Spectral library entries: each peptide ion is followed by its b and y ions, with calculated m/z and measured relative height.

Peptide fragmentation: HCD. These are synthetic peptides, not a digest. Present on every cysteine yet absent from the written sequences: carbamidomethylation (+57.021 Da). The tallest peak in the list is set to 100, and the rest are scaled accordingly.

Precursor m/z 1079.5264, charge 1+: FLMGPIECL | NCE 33
261.160 (54.0) = b2
292.133 (61.0) = y2
421.175 (41.0) = y3
449.222 (14.0) = b4
546.274 (16.0) = b5
631.312 (100.0) = y5
659.359 (14.0) = b6
688.333 (31.0) = y6

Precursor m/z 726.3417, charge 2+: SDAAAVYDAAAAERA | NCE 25
203.066 (6.0) = b2
246.156 (4.0) = y2
274.103 (31.0) = b3
345.140 (25.0) = b4
375.199 (6.0) = y3
416.178 (52.0) = b5
446.236 (12.0) = y4
515.246 (31.0) = b6
517.273 (17.0) = y5
588.310 (14.0) = y6
625.312 (1.0) = y13^2+
659.347 (16.0) = y7
678.309 (5.0) = b7
681.818 (2.0) = b14^2+
774.374 (31.0) = y8
793.336 (2.0) = b8
864.373 (3.0) = b9
935.411 (3.0) = b10
937.437 (100.0) = y9
1006.448 (2.0) = b11
1036.506 (46.0) = y10
1107.543 (27.0) = y11
1178.580 (6.0) = y12

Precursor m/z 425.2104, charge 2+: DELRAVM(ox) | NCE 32
166.053 (100.0) = y1
245.077 (41.0) = b2
257.635 (3.0) = b4^2+
265.122 (10.0) = y2
293.153 (2.0) = b5^2+
336.159 (3.0) = y3
492.260 (36.0) = y4
514.262 (31.0) = b4
585.299 (46.0) = b5
605.344 (96.0) = y5
684.367 (33.0) = b6
734.387 (4.0) = y6

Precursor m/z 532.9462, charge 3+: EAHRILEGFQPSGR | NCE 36
175.119 (7.0) = y1
208.616 (10.0) = y4^2+
232.140 (4.0) = y2
247.627 (2.0) = b4^2+
304.169 (3.0) = b5^2+
319.172 (13.0) = y3
338.146 (2.0) = b3
360.711 (3.0) = b6^2+
416.225 (100.0) = y4
425.233 (2.0) = b7^2+
453.743 (4.0) = b8^2+
494.247 (7.0) = b4
544.284 (10.0) = y5
607.331 (4.0) = b5
630.346 (5.0) = y11^2+
691.352 (4.0) = y6
698.876 (10.0) = y12^2+
720.415 (5.0) = b6
734.394 (2.0) = y13^2+
748.374 (11.0) = y7
849.458 (5.0) = b7
877.416 (8.0) = y8
906.479 (15.0) = b8
990.500 (2.0) = y9
1053.548 (9.0) = b9
1181.606 (2.0) = b10

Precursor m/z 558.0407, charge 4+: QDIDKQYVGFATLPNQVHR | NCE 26
175.119 (11.0) = y1
244.093 (6.8) = b2
312.178 (9.6) = y2
357.177 (2.7) = b3
375.704 (64.4) = y6^2+
394.884 (2.7) = y10^3+
411.246 (9.6) = y3
432.246 (12.3) = y7^2+
446.214 (5.5) = b7^2+
472.204 (2.7) = b4
482.770 (17.8) = y8^2+
495.748 (6.8) = b8^2+
518.288 (27.4) = y9^2+
524.259 (2.7) = b9^2+
539.305 (8.2) = y4
586.653 (2.7) = y15^3+
591.823 (15.1) = y10^2+
597.793 (2.7) = b10^2+
600.299 (2.7) = b5
620.333 (64.4) = y11^2+
624.995 (2.7) = y16^3+
633.312 (5.5) = b11^2+
653.348 (13.7) = y5
662.690 (4.1) = y17^3+
669.867 (12.3) = y12^2+
683.836 (6.8) = b12^2+
701.032 (4.1) = y18^3+
728.357 (5.5) = b6
750.401 (100.0) = y6
751.399 (35.6) = y13^2+
815.428 (2.7) = y14^2+
863.485 (8.2) = y7
891.421 (9.6) = b7
964.532 (6.8) = y8
990.489 (4.1) = b8
1035.569 (4.1) = y9

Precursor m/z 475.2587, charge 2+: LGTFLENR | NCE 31
171.113 (22.0) = b2
175.119 (10.0) = y1
272.160 (12.0) = b3
289.162 (32.0) = y2
339.682 (8.0) = y5^2+
390.206 (2.0) = y6^2+
418.204 (47.0) = y3
531.289 (100.0) = y4
678.357 (62.0) = y5
779.405 (27.0) = y6
836.426 (65.0) = y7

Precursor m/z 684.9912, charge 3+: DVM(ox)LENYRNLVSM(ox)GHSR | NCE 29
175.119 (5.0) = y1
215.103 (32.0) = b2
262.151 (4.0) = y2
302.137 (2.0) = y5^2+
345.653 (10.0) = y6^2+
362.138 (59.0) = b3
395.187 (4.0) = y7^2+
399.210 (2.0) = y3
451.729 (1.0) = y8^2+
456.231 (10.0) = y4
475.222 (6.0) = b4
519.240 (2.0) = b8^2+
576.261 (9.0) = b9^2+
586.801 (8.0) = y10^2+
603.267 (7.0) = y5
604.265 (5.0) = b5
632.803 (9.0) = b10^2+
668.333 (15.0) = y11^2+
690.299 (45.0) = y6
725.354 (49.0) = y12^2+
725.853 (27.0) = b12^2+
789.367 (19.0) = y7
789.876 (75.0) = y13^2+
799.371 (1.0) = b13^2+
846.418 (100.0) = y14^2+
902.451 (3.0) = y8
919.935 (67.0) = y15^2+
1016.494 (3.0) = y9
1151.515 (8.0) = b9
1264.599 (3.0) = b10
1363.667 (1.0) = b11

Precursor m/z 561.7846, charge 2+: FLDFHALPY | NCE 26
261.160 (6.0) = b2
279.134 (100.0) = y2
376.187 (2.0) = b3
392.218 (1.0) = y3
422.721 (2.0) = b7^2+
660.314 (2.0) = b5
731.351 (20.0) = b6
844.435 (77.0) = b7
862.409 (12.0) = y7
975.493 (3.0) = y8

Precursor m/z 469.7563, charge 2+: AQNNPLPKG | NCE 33
200.103 (29.0) = b2
204.134 (17.0) = y2
256.166 (1.0) = y5^2+
301.187 (100.0) = y3
314.146 (4.0) = b3
414.271 (6.0) = y4
428.189 (5.0) = b4
434.238 (1.0) = y8^2+
511.324 (28.0) = y5
525.242 (3.0) = b5
625.367 (8.0) = y6
638.326 (2.0) = b6
739.410 (32.0) = y7
867.468 (1.0) = y8

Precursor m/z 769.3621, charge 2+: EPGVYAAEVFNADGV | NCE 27
118.086 (15.0) = y1
175.108 (41.0) = y2
290.135 (24.0) = y3
361.172 (14.0) = y4
475.215 (11.0) = y5
617.293 (11.0) = b6
622.283 (13.0) = y6
688.330 (22.0) = b7
817.373 (43.0) = b8
916.441 (100.0) = b9
1063.510 (37.0) = b10
1177.552 (15.0) = b11
1248.589 (15.0) = b12